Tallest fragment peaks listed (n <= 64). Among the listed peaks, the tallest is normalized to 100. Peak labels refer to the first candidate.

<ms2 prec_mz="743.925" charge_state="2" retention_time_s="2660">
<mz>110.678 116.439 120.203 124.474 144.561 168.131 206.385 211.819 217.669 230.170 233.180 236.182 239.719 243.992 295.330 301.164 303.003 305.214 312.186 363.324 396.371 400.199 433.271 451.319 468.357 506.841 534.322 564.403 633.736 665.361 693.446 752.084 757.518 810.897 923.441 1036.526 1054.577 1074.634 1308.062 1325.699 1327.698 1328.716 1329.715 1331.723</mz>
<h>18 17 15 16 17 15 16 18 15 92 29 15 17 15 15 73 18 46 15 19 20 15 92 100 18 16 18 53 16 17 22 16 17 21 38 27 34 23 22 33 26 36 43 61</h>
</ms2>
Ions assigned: {"y1 +K(+304.21)": 451.319, "y2 +L": 564.403, "y3 +E": 693.446, "y6 +TME": 1054.577, "b1 +(+304.21)-Q": 433.271, "b2 +T": 534.322, "b3 +M": 665.361, "b5 +EE": 923.441, "b6 +L": 1036.526, "tag ion": 305.214}
Best hit: (+304.21)-QTMEELK(+304.21)
Conf.: 99%
Competing matches: -
PTMs: a TMTpro tag on the N-terminus and a TMTpro tag on K7
Molecular formula: C52[13C]14H113N11[15N]4O20S
Calculated mass: 1485.8358 Da
Matched intensity: 35%
Bond coverage: 6 of 6
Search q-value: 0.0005

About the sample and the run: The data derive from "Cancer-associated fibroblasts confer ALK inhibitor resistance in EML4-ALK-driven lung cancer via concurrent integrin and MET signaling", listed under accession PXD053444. The origin of the sample is Homo sapiens. Conditions of this sample: run type: fraction series; extract: whole proteome (no phospho-enrichment); tmt channels: vehicle (DMSO) or ALK inhibitor (AL1), monoculture or coculture with fibroblasts, 4 replicates each; fraction: 11. enzyme=trypsin. Instrument: Q Exactive, HCD.